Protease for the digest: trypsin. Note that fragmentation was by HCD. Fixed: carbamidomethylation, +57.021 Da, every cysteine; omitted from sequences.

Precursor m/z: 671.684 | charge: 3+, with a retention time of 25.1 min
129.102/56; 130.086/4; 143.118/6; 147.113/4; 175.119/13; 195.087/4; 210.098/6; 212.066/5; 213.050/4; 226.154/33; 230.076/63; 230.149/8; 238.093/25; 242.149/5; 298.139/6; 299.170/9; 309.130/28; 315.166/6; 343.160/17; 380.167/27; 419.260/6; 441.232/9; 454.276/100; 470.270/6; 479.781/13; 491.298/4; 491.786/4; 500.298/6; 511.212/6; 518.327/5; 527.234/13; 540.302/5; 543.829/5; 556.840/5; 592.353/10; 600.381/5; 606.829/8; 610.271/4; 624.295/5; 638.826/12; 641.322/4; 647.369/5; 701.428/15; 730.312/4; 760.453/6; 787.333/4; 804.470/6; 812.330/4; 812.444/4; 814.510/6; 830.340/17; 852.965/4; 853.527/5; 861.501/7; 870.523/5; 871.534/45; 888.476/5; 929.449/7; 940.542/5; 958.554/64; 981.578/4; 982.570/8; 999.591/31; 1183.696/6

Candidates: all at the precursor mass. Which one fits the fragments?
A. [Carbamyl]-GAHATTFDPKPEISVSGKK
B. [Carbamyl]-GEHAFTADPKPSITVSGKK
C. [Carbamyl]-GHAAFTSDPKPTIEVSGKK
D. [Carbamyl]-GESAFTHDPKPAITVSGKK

Result: C, [Carbamyl]-GHAAFTSDPKPTIEVSGKK. For the b and y ions, the match counts are 6 for A, 4 for B, 18 for C and 4 for D.

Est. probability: 99%
Annotation: y1 147.113; y4 419.260; y5 518.327; y6 647.369; y7 760.453; y8 861.501; y9 958.554; y9^2 479.781; y10^2 543.829; y11 1183.696; y11^2 592.353; y16^2 852.965; y17^2 888.476; b2 238.093; b3 309.130; b4 380.167; b5 527.234; b8 830.340; y1-H2O 129.102; y1-NH3 130.086; y9-H2O 940.542; b6-H2O 610.271; b8-H2O 812.330; a2 210.098; internal PTIE 441.232; internal PTIEV 540.302